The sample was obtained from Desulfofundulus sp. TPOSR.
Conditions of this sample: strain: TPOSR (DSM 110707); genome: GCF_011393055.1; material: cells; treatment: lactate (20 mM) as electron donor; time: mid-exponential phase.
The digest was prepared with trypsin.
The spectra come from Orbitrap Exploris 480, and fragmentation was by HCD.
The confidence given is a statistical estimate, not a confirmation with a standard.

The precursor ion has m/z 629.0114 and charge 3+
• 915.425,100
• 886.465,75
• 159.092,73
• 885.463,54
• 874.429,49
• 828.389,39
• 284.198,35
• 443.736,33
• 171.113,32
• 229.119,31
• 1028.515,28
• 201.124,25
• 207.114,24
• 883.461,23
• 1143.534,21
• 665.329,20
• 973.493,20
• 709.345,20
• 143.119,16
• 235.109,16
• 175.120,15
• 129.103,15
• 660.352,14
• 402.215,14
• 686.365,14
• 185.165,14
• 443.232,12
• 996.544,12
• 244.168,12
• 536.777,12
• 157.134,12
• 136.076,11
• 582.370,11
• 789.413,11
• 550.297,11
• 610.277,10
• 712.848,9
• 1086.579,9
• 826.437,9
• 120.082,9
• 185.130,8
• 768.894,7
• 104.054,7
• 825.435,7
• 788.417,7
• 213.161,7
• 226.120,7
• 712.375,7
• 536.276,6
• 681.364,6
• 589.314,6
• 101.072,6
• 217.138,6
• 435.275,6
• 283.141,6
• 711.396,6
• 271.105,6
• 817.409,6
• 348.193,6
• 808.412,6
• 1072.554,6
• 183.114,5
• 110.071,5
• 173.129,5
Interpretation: GGVSIAYLQIGDEPIGAPK
Match confidence: 0.90
Modified residues: none
Molecular formula: C85H137N21O27
Theoretical neutral mass: 1883.9993 Da
Matched intensity: 9%
Bond coverage: 5 of 18
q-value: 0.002
Precursor neutral mass: 1884.012 Da
Stretches of unproven order: G1-Q9, D12-E13, P14-A17, P18-K19
Fragment matches: 883.461: y9; 129.103: y1-18; 996.544: y10; 244.168: y2; 136.076: Imm-Y; 582.370: y6; 826.437: y8; 101.072: Imm-Q; 283.141: b4-18
Another precursor seems to contribute: ALWPQAVWER [z=2] - 175.120: y1; 185.130: b2; 589.314: y4; 660.352: y5; 788.417: y6; 885.463: y7